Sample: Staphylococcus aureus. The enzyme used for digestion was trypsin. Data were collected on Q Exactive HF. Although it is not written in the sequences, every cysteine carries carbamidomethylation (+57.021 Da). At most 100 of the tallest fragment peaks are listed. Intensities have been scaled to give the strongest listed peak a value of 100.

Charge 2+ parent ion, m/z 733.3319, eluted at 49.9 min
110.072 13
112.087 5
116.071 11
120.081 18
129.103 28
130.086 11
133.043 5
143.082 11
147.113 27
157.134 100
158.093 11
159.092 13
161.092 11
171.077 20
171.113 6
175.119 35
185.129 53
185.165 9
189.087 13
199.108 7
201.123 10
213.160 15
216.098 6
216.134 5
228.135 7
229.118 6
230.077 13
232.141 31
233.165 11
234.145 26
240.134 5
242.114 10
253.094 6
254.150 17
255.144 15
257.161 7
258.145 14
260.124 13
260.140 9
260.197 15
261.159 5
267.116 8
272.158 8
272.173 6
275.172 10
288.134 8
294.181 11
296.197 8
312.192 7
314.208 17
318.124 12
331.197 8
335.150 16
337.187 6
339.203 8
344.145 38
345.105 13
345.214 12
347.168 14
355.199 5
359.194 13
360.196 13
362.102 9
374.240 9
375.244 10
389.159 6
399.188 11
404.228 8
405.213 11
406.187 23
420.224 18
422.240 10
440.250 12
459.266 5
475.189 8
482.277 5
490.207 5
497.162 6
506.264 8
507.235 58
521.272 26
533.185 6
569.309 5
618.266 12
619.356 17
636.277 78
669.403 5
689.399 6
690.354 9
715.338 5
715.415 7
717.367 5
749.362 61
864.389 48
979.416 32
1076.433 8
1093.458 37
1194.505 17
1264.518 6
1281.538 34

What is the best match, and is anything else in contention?
ALSTNDDIETACR - near certain, 99%

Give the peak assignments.
R-NH3 immonium = 112.087, C(cam) immonium = 133.043, a2 = 157.134, y1-NH3 = 158.093, internal ST-CO = 161.092, internal ST-H2O = 171.077, y1 = 175.119, b2 = 185.129, internal ST = 189.087, internal LS = 201.123, internal TN = 216.098, internal DI = 229.118, internal ND = 230.077, b3-H2O = 254.150, b3 = 272.158, y2-NH3 = 318.124, y2 = 335.150, internal DDI = 344.145, internal NDD = 345.105, b4-H2O = 355.199, y3-NH3 = 389.159, y3 = 406.187, y8^2 = 490.207, y4 = 507.235, y5-H2O = 618.266, y5 = 636.277, y6 = 749.362, y7 = 864.389, y8 = 979.416, y9-NH3 = 1076.433, y9 = 1093.458, y10 = 1194.505, y11-NH3 = 1264.518, y11 = 1281.538

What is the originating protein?
3-oxoacyl-[acyl-carrier-protein] synthase 2 (fabF, Q5TKS0), residues 202 to 214; number of other genes with the same peptide: 4.

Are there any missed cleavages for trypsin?
Missed sites: 0.